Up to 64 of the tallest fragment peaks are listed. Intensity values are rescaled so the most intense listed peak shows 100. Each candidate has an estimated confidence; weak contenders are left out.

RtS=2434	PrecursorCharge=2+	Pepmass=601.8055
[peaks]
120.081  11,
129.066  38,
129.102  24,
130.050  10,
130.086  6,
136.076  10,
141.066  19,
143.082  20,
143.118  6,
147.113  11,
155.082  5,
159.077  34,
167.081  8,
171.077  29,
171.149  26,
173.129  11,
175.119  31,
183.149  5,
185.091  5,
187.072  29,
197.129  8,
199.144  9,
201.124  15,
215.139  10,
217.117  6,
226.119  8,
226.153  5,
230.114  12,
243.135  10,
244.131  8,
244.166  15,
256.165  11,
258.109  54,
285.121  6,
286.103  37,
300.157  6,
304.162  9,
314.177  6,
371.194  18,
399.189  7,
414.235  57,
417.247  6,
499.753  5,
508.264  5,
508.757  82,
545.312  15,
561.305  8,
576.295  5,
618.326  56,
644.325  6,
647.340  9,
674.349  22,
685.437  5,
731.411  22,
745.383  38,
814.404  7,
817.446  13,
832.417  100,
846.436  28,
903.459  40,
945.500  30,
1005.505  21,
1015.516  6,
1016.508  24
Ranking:
#1 AGELSAEQLER 0.99
PTMs: none
Precursor error: +2.1 ppm
Backbone bonds with an ion: 8 of 10
Measured neutral mass: 1201.596 Da
Residues whose order the peaks leave open: A1-G2, E7-Q8
Annotation: 129.066 b2, 175.119 y1, 230.114 a3, 258.109 b3, 300.157 GEL internal, 304.162 y2, 371.194 b4, 417.247 y3, 674.349 y5, 745.383 y6, 814.404 y7-H2O, 832.417 y7, 945.500 y8

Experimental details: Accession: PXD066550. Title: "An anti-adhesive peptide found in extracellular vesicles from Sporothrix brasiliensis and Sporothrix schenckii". The sample was obtained from Sporothrix sp. Enzyme: trypsin. Acquired on Orbitrap Exploris 480 with HCD.